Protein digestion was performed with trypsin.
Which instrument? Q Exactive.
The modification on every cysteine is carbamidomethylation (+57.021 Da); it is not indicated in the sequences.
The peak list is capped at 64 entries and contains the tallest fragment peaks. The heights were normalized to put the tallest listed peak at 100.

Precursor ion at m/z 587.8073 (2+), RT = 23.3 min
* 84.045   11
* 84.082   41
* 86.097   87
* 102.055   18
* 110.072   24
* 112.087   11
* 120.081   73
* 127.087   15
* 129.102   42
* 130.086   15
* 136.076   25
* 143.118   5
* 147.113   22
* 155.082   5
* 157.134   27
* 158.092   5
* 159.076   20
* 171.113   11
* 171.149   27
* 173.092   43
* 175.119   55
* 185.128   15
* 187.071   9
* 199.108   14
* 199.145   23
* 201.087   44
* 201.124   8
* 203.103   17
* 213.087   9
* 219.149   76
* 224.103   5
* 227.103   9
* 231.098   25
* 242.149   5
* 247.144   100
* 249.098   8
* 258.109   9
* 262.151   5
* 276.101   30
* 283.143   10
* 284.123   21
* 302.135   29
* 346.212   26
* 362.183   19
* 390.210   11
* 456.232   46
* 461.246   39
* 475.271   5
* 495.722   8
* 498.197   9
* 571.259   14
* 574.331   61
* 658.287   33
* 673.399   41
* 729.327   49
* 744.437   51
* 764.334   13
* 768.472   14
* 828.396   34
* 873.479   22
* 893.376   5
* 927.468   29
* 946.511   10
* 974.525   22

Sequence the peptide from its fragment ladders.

The neutral mass calculated from the precursor m/z 587.8073 and charge 2+ is 1173.600 Da.

y ions: C-terminus first, starting mass water plus a proton (19.018):
y1 175.119: +156.101 = R
y2 262.151: +87.032 = S
y3 390.210: +128.059 = Q
y4 461.246: +71.036 = A
y5 574.331: +113.085 = L/I
y6 673.399: +99.068 = V
y7 744.437: +71.038 = A
y8 873.479: +129.042 = E
y9 974.525: +101.046 = T
The gap from the last y ion to the whole peptide (MH+) is 200.08, which corresponds to tentatively A + E, order unknown

b-ion ladder, read starting at the N-terminus, from a single proton (1.007):
b2 201.087: +200.080 = tentatively A + E, order unknown
b3 302.135: +101.048 = T

Sequence with mass gaps: <200.080>TEAVLAQSR. L stands for leucine or isoleucine, which have the same mass.

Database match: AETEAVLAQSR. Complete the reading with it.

AE accounts for the 200.080 gap (calc. 200.080).
Its calculated mass is 1173.599 Da, and the precursor gives 1173.600.

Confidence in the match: very strong
Assigned peaks: 86.097 is immonium L/I; 574.331 is y5; 175.119 is y1; 744.437 is y7; 201.087 is b2; 173.092 is a2; 673.399 is y6; 461.246 is y4; 302.135 is b3; 974.525 is y9; 873.479 is y8; 284.123 is b3-H2O; 102.055 is immonium E; 112.087 is immonium R-NH3; 84.045 is immonium E-H2O; 390.210 is y3; 158.092 is y1-NH3; 262.151 is y2